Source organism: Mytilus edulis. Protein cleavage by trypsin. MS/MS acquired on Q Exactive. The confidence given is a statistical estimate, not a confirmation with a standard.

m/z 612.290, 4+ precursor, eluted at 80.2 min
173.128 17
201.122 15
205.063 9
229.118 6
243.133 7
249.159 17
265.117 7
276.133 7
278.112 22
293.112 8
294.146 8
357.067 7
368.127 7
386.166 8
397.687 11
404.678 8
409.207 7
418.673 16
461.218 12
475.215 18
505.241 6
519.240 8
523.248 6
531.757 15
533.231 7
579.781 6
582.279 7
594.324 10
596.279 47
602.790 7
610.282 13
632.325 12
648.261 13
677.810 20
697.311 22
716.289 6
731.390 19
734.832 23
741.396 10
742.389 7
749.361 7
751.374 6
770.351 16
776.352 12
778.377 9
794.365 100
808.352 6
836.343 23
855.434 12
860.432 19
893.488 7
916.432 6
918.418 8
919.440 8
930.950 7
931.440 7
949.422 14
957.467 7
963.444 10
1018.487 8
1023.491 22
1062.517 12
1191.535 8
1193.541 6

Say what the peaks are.
409.207 y3
523.248 y4
610.282 y5
697.311 y6
794.365 y7
397.687 y7++
749.361 y13++
276.133 b2
836.343 b7
418.673 b7++
949.422 b8
475.215 b8++
1062.517 b9
531.757 b9++
596.279 b10++
677.810 b11++
734.832 b12++
770.351 b13++
505.241 y4-H2O
776.352 y7-H2O
243.133 internal LE
265.117 internal EY-CO
278.112 internal YN
293.112 internal EY
386.166 internal PSSN
533.231 internal PSSNF
648.261 internal PSSNFD

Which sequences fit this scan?
FQGHDNHILEYNALPSSNFDK
Confidence: very strong

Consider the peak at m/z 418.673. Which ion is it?
The peak at m/z 418.673 is assigned to b7++, which represents the first 7 residues (FQGHDNH), charge 2+.

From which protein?
ATPeF0S (MEDL_53671, A0A8S3UGF6), residues 95 to 115; number of other genes with the same peptide: 1.